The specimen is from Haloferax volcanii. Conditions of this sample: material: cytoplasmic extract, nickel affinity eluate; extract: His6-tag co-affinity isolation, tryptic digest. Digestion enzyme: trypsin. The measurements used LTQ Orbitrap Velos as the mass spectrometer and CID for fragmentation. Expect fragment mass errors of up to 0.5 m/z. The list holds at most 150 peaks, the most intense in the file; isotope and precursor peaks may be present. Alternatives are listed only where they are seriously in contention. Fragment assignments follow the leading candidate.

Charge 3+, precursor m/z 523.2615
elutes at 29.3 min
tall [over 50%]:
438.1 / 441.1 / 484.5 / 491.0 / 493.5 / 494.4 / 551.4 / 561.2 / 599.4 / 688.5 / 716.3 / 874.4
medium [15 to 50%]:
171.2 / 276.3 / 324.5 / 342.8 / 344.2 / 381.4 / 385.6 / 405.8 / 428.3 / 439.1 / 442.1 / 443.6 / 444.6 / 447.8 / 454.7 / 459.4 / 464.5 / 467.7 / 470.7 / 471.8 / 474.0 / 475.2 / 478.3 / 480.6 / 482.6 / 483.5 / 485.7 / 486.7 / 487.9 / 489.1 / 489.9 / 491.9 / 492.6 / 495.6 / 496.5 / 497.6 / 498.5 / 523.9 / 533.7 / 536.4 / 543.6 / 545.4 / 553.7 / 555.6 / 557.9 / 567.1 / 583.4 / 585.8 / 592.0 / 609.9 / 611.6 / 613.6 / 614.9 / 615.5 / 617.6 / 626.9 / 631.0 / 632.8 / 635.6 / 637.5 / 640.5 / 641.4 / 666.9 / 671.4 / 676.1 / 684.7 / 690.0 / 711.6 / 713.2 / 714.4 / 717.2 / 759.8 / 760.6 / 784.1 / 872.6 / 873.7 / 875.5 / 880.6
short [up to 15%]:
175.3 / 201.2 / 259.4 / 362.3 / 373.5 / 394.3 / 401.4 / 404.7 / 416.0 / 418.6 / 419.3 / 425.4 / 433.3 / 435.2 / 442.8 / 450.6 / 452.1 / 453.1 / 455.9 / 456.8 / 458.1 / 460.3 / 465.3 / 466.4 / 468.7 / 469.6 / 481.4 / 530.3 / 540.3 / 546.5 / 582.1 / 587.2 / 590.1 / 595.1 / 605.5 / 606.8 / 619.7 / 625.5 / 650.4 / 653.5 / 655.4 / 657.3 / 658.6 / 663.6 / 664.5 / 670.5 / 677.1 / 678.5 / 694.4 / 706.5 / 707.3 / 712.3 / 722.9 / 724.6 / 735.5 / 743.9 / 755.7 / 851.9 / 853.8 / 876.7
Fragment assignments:
y3 +YAK	381.4
y8	880.6
y8²⁺	441.1
y10²⁺ +DH	567.1
y13²⁺ +GKL	716.3
b5	551.4
b6 +H	688.5
b12²⁺	676.1
b13²⁺ +A	711.6
Potential peptides: {"HGKLDHPGDMVYAK": "90%"}
Calculated monoisotopic mass: 1566.7613 Da | Error: +0.9 ppm | Bond coverage: 7 of 13 | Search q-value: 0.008 | Residues whose order the peaks leave open: G2-L4, P7-V11